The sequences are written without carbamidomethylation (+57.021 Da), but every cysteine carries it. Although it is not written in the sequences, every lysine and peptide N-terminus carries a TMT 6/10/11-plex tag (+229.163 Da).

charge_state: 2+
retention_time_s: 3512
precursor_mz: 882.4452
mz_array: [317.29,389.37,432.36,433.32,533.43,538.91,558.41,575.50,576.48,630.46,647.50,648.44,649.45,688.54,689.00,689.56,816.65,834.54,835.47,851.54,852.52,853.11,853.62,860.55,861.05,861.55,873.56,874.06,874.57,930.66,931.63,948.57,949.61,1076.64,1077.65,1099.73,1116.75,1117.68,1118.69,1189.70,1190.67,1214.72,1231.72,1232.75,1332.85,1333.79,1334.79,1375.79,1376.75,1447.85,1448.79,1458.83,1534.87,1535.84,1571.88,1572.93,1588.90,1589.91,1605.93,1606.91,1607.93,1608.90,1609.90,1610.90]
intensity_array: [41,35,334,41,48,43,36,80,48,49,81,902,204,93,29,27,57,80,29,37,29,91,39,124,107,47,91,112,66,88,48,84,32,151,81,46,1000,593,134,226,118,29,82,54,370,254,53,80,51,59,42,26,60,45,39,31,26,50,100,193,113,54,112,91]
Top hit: SN[Deamidated]TDWNQLWTLR, firm
Calculated mass: 1762.8841 Da; Precursor error: -4.7 ppm; Share of listed intensity explained: 74%; Cleavages seen: 10 of 11; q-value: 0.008
Marked peaks:
1116.75  y_8
648.44  b_4
1117.68  y_8 13C
1332.85  y_10
432.36  b_2
1333.79  y_10 13C
1189.70  b_8
649.45  b_4 13C
1076.64  b_7
1190.67  b_8 13C
688.54  y_5
873.56  precursor-H2O++
930.66  y_7
948.57  b_6
1231.72  y_9
1077.65  b_7 13C
834.54  b_5
575.50  y_4
1375.79  b_9
1447.85  y_11
816.65  y_6
1232.75  y_9 13C
1376.75  b_9 13C
1589.91  b_11
630.46  b_4-H2O
533.43  b_3
1099.73  y_8-NH3
433.32  b_2 13C
317.29  b_1
1571.88  b_11-H2O
558.41  y_4-NH3
389.37  y_3
949.61  b_6 13C
835.47  b_5 13C
1214.72  y_9-NH3
1458.83  b_10-H2O

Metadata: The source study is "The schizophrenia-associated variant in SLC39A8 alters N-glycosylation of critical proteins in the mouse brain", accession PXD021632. Sample details: organism: Mus musculus; material: cerebral cortex; time: adult; extract: N-glycopeptides (HILIC and multi-lectin enrichment, PNGase F deglycosylated); fraction: 12. Proteolysis was carried out with trypsin. Instrument: Orbitrap Fusion Lumos, CID. Fragment tolerance: 0.5 m/z.